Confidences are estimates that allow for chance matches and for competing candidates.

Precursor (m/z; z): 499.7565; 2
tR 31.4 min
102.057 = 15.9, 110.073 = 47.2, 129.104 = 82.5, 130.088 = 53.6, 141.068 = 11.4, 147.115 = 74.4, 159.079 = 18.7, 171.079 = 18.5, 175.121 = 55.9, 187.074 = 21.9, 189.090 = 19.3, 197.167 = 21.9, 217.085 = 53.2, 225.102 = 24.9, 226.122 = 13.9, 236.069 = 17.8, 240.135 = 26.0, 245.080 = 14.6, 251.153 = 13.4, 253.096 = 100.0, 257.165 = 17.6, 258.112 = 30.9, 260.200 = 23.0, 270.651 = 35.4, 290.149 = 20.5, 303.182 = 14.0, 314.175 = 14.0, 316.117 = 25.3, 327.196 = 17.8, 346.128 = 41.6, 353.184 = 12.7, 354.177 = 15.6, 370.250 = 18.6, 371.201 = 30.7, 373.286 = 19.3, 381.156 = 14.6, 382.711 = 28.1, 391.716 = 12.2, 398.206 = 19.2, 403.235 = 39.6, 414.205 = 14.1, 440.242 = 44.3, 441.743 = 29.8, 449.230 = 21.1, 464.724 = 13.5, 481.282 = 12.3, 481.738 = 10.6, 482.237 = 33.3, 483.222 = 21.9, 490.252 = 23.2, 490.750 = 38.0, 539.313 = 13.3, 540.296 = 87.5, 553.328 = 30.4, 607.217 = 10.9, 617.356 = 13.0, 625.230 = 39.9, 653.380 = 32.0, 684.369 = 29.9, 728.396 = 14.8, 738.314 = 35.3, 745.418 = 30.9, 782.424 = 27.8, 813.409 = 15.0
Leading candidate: TDELHIDR 99%
Calculated monoisotopic mass: 997.4829 Da
Error: +15.6 ppm
Matched intensity: 33%
Backbone bonds with an ion: 7 of 7
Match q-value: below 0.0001
Neutral mass: 997.498 Da
Residues whose order the peaks leave open: none
Marked peaks:
mz,ion
540.296,y4
175.121,y1
217.085,b2
110.073,imm(H)
346.128,b3
403.235,y3
490.750,precursor-H2O(2+)
270.651,y4(2+)
653.380,y5
382.711,y6-H2O(2+)
782.424,y6
449.230,y7(2+)
290.149,y2
189.090,a2
327.196,y5(2+)
102.057,imm(E)
391.716,y6(2+)

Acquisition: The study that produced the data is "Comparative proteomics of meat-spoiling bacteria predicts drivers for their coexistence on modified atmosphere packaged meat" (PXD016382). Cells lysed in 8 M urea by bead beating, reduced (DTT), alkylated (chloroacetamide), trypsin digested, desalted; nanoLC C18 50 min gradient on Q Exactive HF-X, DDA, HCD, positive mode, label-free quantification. The sample: material: bacterial cells; medium: meat simulation medium; time: exponential growth phase. The digesting enzyme was trypsin. The peptide ions were fragmented by HCD; the mass spectrometer was Q Exactive HF-X.